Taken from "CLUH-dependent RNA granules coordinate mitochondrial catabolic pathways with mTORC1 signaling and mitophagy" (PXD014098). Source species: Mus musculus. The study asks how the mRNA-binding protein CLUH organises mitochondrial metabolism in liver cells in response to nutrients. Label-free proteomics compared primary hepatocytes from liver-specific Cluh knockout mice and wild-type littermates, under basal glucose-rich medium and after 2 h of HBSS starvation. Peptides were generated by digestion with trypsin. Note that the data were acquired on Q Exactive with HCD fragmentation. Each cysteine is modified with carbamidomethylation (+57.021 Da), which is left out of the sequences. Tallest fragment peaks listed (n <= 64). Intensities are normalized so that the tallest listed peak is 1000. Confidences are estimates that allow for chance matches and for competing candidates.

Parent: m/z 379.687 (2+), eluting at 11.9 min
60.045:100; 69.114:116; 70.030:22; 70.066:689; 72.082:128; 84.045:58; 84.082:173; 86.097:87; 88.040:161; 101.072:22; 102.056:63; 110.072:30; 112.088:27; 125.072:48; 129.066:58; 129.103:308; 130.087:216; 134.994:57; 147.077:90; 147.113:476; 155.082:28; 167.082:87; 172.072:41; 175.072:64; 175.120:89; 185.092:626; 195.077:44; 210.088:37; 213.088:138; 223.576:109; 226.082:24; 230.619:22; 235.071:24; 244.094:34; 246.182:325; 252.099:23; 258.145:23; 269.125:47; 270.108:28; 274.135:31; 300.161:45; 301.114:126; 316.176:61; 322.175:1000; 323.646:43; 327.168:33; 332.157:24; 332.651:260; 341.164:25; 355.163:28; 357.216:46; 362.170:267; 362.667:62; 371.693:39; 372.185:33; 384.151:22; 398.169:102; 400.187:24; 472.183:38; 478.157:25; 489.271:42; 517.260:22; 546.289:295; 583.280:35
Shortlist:
1) DPGNEVK (prob. 0.99)
Chemical formula: C31H51N9O13
Calculated mass: 757.3606 Da
Share of listed intensity explained: 71%
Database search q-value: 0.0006
Peak identities: 322.18 is y6(2+), 70.07 is imm P, 185.09 is a2, 147.11 is y1, 246.18 is y2, 129.10 is y1-H2O, 546.29 is y5, 130.09 is y1-NH3, 84.08 is imm K-NH3, 88.04 is a1, 213.09 is b2, 72.08 is imm V, 301.11 is internal-GNE, 398.17 is internal-PGNE, 102.06 is imm E, 84.05 is imm E-H2O, 269.13 is internal-PGN, 357.22 is y3-H2O, 195.08 is b2-H2O, 489.27 is y4, 172.07 is internal-GN, 244.09 is internal-NE, 155.08 is internal-PG, 270.11 is b3, 226.08 is internal-NE-H2O, 400.19 is internal-GNEV, 252.10 is b3-H2O, 384.15 is b4